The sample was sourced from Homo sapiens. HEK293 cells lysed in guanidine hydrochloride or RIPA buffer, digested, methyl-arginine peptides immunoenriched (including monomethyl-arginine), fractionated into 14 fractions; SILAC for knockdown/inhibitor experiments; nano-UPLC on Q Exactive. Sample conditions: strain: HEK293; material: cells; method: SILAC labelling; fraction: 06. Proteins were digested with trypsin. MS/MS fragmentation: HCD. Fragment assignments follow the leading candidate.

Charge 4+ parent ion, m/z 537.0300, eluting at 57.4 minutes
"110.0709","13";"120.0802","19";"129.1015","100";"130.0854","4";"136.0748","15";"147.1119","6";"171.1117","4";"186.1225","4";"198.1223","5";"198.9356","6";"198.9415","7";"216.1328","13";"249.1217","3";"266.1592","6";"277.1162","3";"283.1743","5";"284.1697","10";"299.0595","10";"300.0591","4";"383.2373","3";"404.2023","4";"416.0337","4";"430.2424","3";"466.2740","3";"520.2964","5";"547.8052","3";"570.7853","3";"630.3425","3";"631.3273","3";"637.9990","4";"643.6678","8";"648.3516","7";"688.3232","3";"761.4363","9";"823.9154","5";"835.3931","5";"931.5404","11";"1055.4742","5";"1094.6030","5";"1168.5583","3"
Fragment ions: y1 (147.1119), y2 (284.1697), y3 (383.2373), y4 (520.2964), y5 (648.3516), y6 (761.4363), y8 (931.5404), y8 2+ (466.2740), y9 (1094.6030), y9 2+ (547.8052), y13 2+ (823.9154), y16 3+ (643.6678), b2 (216.1328), y1-H2O (129.1015), y1-NH3 (130.0854), y2-H2O (266.1592), y5-NH3 (631.3273), b2-H2O (198.1223), internal GL (171.1117), internal GK (186.1225), internal FE-CO (249.1217), internal FE (277.1162), internal KPG (283.1743), internal PGKF (430.2424), internal PGKFEE (688.3232), immonium H (110.0709), immonium F (120.0802), immonium Y (136.0748)
Proposed peptides:
#1 SKPGKFEEFYGLLQHVHK isolated at M+1	90%
Molecular formula: C101H150N26O26
Bonds covered: 10 of 17
From protein: Partitioning defective 6 homolog beta (PARD6B, Q9BYG5)
Location: 35-52
Protein's organism: Homo sapiens
Measured neutral mass: 2144.091 Da (M+1 peak)
Order taken from the database: S1-K2, P3-K5, F6-F9, G11-L12